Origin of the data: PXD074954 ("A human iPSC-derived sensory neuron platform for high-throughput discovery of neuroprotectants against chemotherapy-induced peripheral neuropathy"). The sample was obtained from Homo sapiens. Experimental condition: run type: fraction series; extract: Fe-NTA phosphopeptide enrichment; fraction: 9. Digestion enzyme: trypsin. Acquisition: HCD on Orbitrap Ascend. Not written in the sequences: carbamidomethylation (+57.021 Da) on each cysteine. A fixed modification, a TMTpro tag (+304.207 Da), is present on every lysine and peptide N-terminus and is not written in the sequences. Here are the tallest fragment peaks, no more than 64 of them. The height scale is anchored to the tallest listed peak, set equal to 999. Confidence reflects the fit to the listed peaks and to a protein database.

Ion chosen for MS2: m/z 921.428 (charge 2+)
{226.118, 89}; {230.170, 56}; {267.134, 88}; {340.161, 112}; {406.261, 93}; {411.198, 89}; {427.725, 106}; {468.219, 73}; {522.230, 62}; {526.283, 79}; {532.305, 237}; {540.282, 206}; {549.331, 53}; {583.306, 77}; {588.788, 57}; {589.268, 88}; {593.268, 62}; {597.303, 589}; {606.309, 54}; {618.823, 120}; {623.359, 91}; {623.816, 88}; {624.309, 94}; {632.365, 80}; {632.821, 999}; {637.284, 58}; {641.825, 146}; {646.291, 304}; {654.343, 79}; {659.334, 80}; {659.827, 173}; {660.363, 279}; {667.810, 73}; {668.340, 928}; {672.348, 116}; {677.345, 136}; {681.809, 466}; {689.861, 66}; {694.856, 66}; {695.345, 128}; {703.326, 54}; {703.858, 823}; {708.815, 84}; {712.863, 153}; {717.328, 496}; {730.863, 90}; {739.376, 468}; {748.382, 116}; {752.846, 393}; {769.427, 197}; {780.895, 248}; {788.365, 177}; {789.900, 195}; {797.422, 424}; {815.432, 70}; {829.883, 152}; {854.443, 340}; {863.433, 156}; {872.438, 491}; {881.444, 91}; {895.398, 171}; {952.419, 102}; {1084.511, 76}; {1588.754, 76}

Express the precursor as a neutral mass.
Computed: 1840.841 Da. Method: (m/z − 1.00728) × 2.

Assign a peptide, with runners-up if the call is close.
TGS[Phospho]QHGPQNAAAATF
ID confidence: 98%

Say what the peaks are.
b(10)-H3PO4++ = 632.821, b(11)-H3PO4++ = 668.340, b(12)-H3PO4++ = 703.858, b(9)-H3PO4++ = 597.303, b(11)++ = 717.328, precursor-H3PO4++ = 872.438, b(13)-H3PO4++ = 739.376, b(10)++ = 681.809, b(5)-H3PO4+ = 797.422, b(12)++ = 752.846, b(6)-H3PO4+ = 854.443, b(9)++ = 646.291, b(4)-H3PO4+ = 660.363, b(3)-H3PO4+ = 532.305, b(8)-H3PO4++ = 540.282, b(14)-H3PO4++ = 789.900, b(13)++ = 788.365, b(5)+ = 895.398, b(14)-H2O++ = 829.883, int. PQN = 340.161, b(6)+ = 952.419, b(1)+ = 406.261, int. PQNA = 411.198, int. PQ = 226.118, b(8)++ = 589.268, y(2)+ = 267.134, b(11)-NH3++ = 708.815, y(11)+ = 1084.511, b(9)-H2O++ = 637.284

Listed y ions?
y2 and y11.

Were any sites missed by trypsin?
No missed sites.